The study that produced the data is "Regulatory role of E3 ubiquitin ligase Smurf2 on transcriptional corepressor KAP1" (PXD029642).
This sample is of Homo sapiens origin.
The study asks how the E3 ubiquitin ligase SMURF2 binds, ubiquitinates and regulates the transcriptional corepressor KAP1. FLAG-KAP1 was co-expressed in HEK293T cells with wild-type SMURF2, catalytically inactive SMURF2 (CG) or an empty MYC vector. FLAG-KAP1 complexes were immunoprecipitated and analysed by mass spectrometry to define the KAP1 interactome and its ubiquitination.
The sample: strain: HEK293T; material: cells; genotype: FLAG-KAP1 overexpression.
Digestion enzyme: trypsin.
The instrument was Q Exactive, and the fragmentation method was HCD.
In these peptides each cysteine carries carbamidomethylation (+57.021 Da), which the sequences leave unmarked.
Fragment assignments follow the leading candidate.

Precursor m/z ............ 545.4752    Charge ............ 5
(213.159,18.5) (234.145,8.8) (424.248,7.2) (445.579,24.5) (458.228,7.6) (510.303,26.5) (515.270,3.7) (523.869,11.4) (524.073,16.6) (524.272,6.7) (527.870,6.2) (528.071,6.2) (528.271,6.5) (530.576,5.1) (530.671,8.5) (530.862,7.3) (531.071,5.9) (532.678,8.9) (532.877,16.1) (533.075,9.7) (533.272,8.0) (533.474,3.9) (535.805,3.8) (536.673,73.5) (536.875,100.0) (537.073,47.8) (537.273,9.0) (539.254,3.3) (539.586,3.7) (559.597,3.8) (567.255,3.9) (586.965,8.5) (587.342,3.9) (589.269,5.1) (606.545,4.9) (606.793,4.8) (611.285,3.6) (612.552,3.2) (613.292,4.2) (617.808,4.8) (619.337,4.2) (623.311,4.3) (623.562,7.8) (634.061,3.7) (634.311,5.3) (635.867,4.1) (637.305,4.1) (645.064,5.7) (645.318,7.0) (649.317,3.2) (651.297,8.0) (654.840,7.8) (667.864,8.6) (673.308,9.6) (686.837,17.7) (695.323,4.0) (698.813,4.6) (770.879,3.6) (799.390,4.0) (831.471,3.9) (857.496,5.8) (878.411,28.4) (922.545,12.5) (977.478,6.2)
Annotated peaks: nothing assigned
Best candidate: unknown
Precursor neutral mass: 2722.340 Da